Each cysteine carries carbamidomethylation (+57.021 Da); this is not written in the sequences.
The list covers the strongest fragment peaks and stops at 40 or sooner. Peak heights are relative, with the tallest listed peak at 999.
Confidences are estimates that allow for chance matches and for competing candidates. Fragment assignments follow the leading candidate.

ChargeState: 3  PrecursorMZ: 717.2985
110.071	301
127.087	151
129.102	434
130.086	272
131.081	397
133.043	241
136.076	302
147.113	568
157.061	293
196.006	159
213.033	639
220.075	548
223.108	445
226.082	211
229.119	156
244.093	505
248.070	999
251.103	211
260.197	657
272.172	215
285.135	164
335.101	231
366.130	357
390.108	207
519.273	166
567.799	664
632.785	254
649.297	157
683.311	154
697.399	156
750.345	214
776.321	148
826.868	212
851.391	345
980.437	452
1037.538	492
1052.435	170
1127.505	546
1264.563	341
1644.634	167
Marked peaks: {"y1": 147.113, "y2": 260.197, "y5": 649.297, "y6": 750.345, "y7": 851.391, "y8": 980.437, "y9": 1127.505, "y10": 1264.563, "y10++": 632.785, "y11++": 683.311, "y14++": 826.868, "b2": 248.070, "b3": 335.101, "y1-H2O": 129.102, "y1-NH3": 130.086, "a2": 220.075, "int SY-CO": 223.108, "int DI": 229.119, "int SY": 251.103, "int HF": 285.135, "int SYD": 366.130, "int CND": 390.108, "immonium H": 110.071, "immonium C(cam)": 133.043, "immonium Y": 136.076}
Ranking:
- SCSYDATTHFETTCNDIK - near certain
Error: +0.4 ppm; Matched intensity: 66%; Cleavages seen: 12 of 17; Protein match: Rab GDP dissociation inhibitor alpha (GDI1, P31150); Residues: 401-418

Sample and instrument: The sample analysed here came from Homo sapiens. Experimental condition: clinical group: histologically normal; time: adult; material: frontal cortex; extract: basic reversed-phase peptide fractionation; method: basic reversed-phase fractionation, LTQ Orbitrap Elite; fraction: 21. Precursors were fragmented using HCD.